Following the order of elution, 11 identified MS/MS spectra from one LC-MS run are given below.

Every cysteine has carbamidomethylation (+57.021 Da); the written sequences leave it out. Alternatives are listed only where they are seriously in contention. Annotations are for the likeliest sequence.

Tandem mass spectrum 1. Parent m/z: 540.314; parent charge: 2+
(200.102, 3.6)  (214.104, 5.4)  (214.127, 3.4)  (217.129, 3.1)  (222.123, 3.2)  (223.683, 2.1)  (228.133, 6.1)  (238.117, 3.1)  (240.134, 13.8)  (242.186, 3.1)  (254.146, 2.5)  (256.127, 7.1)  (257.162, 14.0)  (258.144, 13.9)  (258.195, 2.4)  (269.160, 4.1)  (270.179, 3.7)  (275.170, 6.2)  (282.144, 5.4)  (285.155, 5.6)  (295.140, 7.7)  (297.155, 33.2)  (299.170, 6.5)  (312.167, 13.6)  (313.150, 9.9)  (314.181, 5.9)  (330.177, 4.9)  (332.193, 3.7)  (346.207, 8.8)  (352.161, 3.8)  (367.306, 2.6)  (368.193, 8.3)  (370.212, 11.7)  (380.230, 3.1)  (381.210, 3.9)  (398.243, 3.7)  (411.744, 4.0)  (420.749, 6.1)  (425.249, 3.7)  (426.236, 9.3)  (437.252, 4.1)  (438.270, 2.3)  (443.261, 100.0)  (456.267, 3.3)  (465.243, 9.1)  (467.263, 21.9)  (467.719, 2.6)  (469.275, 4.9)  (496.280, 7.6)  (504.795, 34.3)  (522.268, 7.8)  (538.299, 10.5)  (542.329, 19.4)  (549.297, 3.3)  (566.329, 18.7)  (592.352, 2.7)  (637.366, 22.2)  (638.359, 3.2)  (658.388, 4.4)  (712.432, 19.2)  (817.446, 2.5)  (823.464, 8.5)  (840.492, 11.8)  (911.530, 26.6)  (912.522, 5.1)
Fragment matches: 275.170 y2, 346.207 y3, 443.261 y4, 542.329 y5, 712.432 y6, 840.492 y7, 420.749 y7++, 911.530 y8, 456.267 y8++, 504.795 y9++, 240.134 b3, 368.193 b4, 538.299 b5, 637.366 b6, 467.263 b9++, 257.162 y2-H2O, 258.144 y2-NH3, 425.249 y4-H2O, 426.236 y4-NH3, 823.464 y7-NH3, 496.280 y9-NH3++, 222.123 b3-H2O, 200.102 internal-AQ, 242.186 internal-K(+42.01)V-CO, 270.179 internal-K(+42.01)V, 297.155 internal-PAQ, 299.170 internal-QK(+42.01), 438.270 internal-K(+42.01)VPA, 469.275 internal-AQK(+42.01)V, 566.329 internal-PAQK(+42.01)V
Peptide call: APAQK(+42.01)VPAQK
Reliability: 0.99
Protein's organism: Homo sapiens; Precursor neutral mass: 1078.613 Da

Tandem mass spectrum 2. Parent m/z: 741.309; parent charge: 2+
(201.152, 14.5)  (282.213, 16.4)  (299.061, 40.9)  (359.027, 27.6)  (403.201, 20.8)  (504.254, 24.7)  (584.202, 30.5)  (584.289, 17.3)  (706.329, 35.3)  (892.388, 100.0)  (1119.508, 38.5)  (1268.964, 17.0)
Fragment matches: 403.201 y4, 504.254 y5, 706.329 y7, 892.388 y9, 1119.508 y11
Peptide call: DSCGK(+42.01)GEMATGNGR
Reliability: 0.90
Protein's organism: Homo sapiens; Precursor neutral mass: 1480.603 Da

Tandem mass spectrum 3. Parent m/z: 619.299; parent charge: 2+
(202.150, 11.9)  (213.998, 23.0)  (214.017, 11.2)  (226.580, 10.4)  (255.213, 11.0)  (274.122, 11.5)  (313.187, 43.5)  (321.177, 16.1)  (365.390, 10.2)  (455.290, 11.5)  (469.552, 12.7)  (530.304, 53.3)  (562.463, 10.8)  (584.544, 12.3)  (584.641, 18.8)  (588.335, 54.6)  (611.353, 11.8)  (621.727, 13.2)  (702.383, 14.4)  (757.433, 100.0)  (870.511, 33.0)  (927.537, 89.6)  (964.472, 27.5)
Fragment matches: 321.177 y3, 588.335 y5, 702.383 y6, 964.472 y8, 274.122 b2
Peptide call: LCDFNPK(+42.01)SSK
Reliability: 0.90
Precursor neutral mass: 1236.583 Da

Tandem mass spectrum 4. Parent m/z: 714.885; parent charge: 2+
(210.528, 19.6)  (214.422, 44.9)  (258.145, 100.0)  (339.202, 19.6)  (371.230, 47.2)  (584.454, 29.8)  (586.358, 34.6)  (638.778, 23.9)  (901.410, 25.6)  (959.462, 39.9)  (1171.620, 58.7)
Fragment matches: 586.358 y5, 959.462 y8, 1171.620 y10, 258.145 b2, 371.230 b3, 339.202 internal-PQL
Peptide call: SK(+42.01)LVDEEPQLTK
Reliability: 0.90
Protein's organism: Homo sapiens; Precursor neutral mass: 1427.755 Da

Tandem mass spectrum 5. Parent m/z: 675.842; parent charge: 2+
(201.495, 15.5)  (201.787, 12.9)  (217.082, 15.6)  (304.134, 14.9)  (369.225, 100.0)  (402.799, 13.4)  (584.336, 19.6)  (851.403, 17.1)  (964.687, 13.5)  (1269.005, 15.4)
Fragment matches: 369.225 y3, 851.403 y7, 217.082 b2
Peptide call: SEIK(+42.01)GFYDPPR
Reliability: 0.90
Protein's organism: Homo sapiens; Precursor neutral mass: 1349.669 Da

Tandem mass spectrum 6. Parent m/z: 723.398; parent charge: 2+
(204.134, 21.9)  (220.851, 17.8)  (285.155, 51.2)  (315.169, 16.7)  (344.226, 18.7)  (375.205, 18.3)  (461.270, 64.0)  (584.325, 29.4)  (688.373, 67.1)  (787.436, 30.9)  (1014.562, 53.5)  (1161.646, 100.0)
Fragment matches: 688.373 y6, 787.436 y7, 1014.562 y9, 1161.646 y10, 285.155 b3, 315.169 internal-NSI, 375.205 internal-FGK(+42.01)
Peptide call: NAVFGK(+42.01)VAQNSIR
Reliability: 0.90
Protein's organism: Homo sapiens; Precursor neutral mass: 1444.781 Da

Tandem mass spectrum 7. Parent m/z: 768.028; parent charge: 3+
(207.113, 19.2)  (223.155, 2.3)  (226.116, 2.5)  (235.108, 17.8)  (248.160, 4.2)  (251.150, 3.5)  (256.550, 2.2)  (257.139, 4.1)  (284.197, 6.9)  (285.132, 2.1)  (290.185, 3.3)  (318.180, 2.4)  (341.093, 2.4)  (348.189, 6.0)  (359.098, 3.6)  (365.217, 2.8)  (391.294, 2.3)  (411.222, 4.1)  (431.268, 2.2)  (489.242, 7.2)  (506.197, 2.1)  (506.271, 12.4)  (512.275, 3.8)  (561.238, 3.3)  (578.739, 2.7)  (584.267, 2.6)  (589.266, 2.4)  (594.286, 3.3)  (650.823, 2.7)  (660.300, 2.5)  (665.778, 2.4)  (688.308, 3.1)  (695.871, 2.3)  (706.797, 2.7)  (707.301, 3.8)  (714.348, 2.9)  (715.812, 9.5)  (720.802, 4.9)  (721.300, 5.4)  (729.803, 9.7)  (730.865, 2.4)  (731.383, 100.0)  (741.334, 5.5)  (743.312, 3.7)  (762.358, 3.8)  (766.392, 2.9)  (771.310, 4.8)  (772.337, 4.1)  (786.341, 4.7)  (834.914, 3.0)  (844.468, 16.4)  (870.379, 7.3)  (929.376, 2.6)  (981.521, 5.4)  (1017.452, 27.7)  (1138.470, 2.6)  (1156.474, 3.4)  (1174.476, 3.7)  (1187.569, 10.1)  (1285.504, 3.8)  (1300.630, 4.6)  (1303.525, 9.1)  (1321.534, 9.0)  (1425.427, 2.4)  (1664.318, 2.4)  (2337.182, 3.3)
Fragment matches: 506.271 y4, 731.383 y6, 844.468 y7, 981.521 y8, 730.865 y13++, 766.392 y14++, 834.914 y15++, 771.310 b6, 929.376 b8, 1174.476 b11, 1321.534 b12, 729.803 b13++, 786.341 b14++, 489.242 y4-NH3, 714.348 y6-NH3, 359.098 b3-H2O, 1156.474 b11-H2O, 578.739 b11-H2O++, 1303.525 b12-H2O, 720.802 b13-H2O++, 721.300 b13-NH3++, 743.312 a6, 762.358 prec-NH3+++, 207.113 internal-SF-CO, 223.155 internal-HL-CO, 226.116 internal-PQ, 235.108 internal-SF, 251.150 internal-HL, 257.139 internal-FH-CO, 285.132 internal-FH
Peptide call: ESCSK(+42.01)HASGTSFHLPQPSFR
Reliability: 0.90
Protein's organism: Homo sapiens; Precursor neutral mass: 2301.062 Da

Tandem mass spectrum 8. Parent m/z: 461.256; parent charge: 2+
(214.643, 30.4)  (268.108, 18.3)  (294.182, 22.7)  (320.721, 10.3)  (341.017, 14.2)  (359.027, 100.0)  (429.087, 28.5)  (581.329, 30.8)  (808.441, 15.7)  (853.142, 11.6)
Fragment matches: 294.182 y2, 581.329 y5, 808.441 y7
Peptide call: (+42.01)-AGK(+42.01)SSLFK
Reliability: 0.90
Protein's organism: Homo sapiens; Precursor neutral mass: 920.497 Da

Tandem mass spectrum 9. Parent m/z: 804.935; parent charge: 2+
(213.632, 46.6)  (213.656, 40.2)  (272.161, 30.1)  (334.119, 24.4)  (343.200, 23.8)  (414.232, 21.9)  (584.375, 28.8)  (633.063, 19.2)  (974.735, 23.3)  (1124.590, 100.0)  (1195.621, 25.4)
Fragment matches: 1124.590 y10, 1195.621 y11, 272.161 b2, 343.200 b3, 414.232 b4
Peptide call: TK(+42.01)AAAPGVEDEPLLR
Reliability: 0.90
Protein's organism: Homo sapiens; Precursor neutral mass: 1607.855 Da

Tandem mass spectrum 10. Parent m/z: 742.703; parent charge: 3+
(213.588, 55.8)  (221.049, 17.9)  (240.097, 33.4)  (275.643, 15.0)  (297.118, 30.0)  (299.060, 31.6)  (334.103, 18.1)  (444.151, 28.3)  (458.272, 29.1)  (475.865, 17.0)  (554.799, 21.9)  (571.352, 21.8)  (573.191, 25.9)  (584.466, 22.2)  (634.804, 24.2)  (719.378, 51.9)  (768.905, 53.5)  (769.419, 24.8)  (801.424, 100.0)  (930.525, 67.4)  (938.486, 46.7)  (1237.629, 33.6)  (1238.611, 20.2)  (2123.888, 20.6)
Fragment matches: 801.424 y6, 938.486 y7, 554.799 y9++, 1237.629 y10, 719.378 y12++, 768.905 y13++, 240.097 b2-H2O, 297.118 b3-H2O, 444.151 b4-H2O, 573.191 b5-H2O, 334.103 internal-GM(+15.99)E
Peptide call: EQGM(+15.99)EVVSIEGIHPK(+42.01)VMER
Reliability: 0.90
Protein's organism: Homo sapiens; Precursor neutral mass: 2225.087 Da

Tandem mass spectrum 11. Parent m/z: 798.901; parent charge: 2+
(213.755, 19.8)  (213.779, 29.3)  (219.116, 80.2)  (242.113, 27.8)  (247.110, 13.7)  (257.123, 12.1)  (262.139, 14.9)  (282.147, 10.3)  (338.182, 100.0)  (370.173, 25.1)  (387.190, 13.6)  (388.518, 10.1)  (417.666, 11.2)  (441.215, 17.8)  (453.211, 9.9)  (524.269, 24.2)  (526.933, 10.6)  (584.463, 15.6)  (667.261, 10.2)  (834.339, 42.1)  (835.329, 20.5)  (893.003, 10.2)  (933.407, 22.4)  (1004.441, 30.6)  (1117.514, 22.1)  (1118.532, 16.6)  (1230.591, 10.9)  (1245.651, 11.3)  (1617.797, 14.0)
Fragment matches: 262.139 y2, 524.269 y4, 242.113 b2, 370.173 b3, 441.215 b4
Peptide call: (+42.01)-AQQAADK(+42.01)YLYVDK
Reliability: 0.90
Protein's organism: Homo sapiens; Precursor neutral mass: 1595.787 Da

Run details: Organism: Homo sapiens. HepG2 cell lysates were digested in solution with trypsin. Peptides were enriched with pan anti-Kla or pan anti-Kac antibody beads in NETN buffer, eluted with 0.1% TFA, and analysed label-free on a Q Exactive HF. Sample conditions: strain: HepG2; material: cells; health: hepatoblastoma; genotype: wild type; extract: lysine acetylation peptide enrichment (pan anti-Kac). For digestion, trypsin was used. Note that the data were acquired on Q Exactive HF with HCD fragmentation.